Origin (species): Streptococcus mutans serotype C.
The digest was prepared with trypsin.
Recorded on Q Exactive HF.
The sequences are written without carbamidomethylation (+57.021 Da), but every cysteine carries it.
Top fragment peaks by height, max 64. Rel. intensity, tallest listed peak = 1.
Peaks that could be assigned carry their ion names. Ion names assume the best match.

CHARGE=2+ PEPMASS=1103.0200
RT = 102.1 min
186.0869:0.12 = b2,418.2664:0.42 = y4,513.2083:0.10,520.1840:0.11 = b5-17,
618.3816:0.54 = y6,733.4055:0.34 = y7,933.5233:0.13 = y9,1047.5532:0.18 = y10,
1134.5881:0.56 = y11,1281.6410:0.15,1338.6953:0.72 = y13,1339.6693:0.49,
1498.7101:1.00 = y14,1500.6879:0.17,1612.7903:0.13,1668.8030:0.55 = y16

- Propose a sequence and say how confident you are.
  ANM[Oxidation]GFGICGFSNTVDSLSAIK (firm)

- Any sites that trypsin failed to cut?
  None.

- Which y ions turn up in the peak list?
  y4, y6, y7, y9, y10, y11, y13, y14 and y16.

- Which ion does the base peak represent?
  Peak m/z 1498.7101 -> y14: the last 14 residues (CGFSNTVDSLSAIK), charge 1+.

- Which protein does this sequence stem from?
  Formate acetyltransferase (pfl, Q59934), residues 520 to 540.